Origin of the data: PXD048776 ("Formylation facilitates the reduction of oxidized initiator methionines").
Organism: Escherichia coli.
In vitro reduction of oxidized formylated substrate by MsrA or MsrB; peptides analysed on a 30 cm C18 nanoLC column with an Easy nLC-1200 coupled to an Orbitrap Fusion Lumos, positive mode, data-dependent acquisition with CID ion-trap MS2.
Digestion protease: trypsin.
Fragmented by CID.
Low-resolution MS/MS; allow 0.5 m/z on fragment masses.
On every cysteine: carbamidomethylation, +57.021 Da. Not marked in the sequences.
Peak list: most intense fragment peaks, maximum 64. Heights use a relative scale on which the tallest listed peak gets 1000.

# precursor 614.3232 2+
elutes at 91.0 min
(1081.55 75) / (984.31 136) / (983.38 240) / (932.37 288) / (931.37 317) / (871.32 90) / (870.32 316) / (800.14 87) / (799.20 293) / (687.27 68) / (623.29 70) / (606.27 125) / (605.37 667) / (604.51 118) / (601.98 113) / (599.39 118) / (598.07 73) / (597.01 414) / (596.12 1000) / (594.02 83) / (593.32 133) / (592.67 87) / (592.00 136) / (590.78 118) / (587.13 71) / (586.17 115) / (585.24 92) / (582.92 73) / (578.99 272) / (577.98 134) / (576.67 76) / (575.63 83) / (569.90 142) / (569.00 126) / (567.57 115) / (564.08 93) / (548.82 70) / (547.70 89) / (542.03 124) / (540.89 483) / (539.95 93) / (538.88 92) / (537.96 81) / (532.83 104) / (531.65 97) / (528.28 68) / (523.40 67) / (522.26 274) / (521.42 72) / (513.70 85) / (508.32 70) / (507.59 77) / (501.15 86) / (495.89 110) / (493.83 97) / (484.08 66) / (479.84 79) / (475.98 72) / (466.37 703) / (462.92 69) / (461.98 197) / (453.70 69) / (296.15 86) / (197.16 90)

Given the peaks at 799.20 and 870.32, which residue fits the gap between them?
Measured gap 71.12 versus residue mass 71.04: a match to alanine (A).

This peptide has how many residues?
Residues: 10.

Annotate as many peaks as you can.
{"522.26": "y4", "523.40": "y4 M+1", "540.89": "y9^2+", "605.37": "prec-H2O^2+", "799.20": "y6", "800.14": "y6 M+1", "870.32": "y7", "871.32": "y7 M+1", "983.38": "y8", "984.31": "y8 M+1", "1081.55": "b9"}

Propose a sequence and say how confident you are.
FPLAYNDLFK
Confidence: secure, 99%
Also possible: none

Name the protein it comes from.
Soluble lytic murein transglycosylase (slt, P0AGC4), residues 476 to 485.